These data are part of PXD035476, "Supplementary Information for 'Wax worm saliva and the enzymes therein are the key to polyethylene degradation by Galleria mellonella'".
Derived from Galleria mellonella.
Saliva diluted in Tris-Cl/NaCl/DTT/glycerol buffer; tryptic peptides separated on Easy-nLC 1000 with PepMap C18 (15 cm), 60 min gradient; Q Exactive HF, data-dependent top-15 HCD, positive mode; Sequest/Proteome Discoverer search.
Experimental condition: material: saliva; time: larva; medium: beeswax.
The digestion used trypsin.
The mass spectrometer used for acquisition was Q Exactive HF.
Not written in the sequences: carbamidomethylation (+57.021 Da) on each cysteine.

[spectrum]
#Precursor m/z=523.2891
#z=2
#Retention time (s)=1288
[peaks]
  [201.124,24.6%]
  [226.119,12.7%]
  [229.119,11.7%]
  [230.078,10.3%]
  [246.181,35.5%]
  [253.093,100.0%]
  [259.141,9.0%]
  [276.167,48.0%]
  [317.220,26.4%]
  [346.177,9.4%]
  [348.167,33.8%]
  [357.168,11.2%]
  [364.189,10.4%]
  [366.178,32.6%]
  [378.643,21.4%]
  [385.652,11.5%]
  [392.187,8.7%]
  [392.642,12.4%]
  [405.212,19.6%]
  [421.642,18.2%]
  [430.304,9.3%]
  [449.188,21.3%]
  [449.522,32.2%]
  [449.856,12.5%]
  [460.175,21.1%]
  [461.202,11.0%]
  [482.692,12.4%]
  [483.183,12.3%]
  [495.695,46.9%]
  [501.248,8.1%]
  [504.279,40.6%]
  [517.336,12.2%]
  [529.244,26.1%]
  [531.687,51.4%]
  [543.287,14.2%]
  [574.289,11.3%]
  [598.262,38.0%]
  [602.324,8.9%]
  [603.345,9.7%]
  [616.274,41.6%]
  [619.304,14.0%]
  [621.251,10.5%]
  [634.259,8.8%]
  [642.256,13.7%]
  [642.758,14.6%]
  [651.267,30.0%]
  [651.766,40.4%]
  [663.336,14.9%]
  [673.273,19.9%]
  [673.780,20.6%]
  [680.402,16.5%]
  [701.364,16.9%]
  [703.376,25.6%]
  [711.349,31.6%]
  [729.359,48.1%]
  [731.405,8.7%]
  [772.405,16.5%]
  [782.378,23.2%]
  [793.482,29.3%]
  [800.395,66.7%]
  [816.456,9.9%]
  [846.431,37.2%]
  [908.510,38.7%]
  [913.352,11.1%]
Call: HDLYSLAVK [firm, 99%]
Modifications: none
Molecular formula: C48H76N12O14
Precursor error: +3.1 ppm
Intensity explained: 48%
Bonds covered: 7 of 8
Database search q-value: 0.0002
Protein: Carboxylic ester hydrolase (LOC113509382, A0ABM3MDG1)
Position in protein: 300-308
Organism: Galleria mellonella
Order not fixed by the main ion series: V8-K9
Annotation: 201.124 = internal-SL, 229.119 = internal-DL, 246.181 = y2, 253.093 = b2, 317.220 = y3, 346.177 = internal-LYS-18, 348.167 = b3-18, 364.189 = internal-LYS, 366.178 = b3, 430.304 = y4, 501.248 = a4, 517.336 = y5, 529.244 = b4, 598.262 = b5-18, 616.274 = b5, 680.402 = y6, 701.364 = a6, 711.349 = b6-18, 729.359 = b6, 772.405 = a7, 782.378 = b7-18, 793.482 = y7, 800.395 = b7, 908.510 = y8